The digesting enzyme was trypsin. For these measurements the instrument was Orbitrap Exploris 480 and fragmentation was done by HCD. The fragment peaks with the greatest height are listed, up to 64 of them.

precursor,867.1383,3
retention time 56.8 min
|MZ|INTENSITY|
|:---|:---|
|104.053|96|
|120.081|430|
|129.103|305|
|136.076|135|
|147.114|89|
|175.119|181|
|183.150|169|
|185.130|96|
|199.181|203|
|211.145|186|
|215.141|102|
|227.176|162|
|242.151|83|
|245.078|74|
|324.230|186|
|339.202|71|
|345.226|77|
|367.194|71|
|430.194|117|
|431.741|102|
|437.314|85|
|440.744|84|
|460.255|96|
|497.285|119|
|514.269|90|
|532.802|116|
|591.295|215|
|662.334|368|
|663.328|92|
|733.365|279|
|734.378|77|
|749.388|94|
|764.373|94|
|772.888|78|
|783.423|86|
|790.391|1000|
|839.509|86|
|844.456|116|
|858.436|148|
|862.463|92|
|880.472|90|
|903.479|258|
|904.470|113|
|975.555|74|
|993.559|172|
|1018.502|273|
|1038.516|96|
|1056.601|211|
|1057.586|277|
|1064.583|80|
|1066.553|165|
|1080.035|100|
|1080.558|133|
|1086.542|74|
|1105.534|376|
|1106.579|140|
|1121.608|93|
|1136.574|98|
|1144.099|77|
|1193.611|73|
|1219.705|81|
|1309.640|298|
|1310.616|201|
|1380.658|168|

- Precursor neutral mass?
  That works out to 2598.393 Da: (m/z − 1.00728) × 3.

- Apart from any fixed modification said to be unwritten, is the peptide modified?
  No.

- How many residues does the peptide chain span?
  26 residues.

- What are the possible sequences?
  LLPLPEATASLLAGFSDLGAAMDAVR - 0.99

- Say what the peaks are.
  104.053,imm. M
120.081,imm. F
175.119,y1
183.150,internal LP-CO
185.130,internal LA
199.181,a2
211.145,internal LP
227.176,b2
242.151,internal LAG
324.230,b3
345.226,y3
367.194,y7++
437.314,b4
460.255,y4
591.295,y5
662.334,y6
733.365,y7
790.391,y8
903.479,y9
975.555,b10-H2O
993.559,b10
1018.502,y10
1105.534,y11
1309.640,y13
1380.658,y14

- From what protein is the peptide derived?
  Glycolate oxidase, subunit GlcD, putative (DVU_0827, Q72DV2, Nitratidesulfovibrio vulgaris), residues 226 to 251.

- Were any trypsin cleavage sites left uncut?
  No, none.

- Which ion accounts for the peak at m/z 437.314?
  The signal at m/z 437.314 corresponds to b4, namely the first 4 residues (LLPL), charge 1+.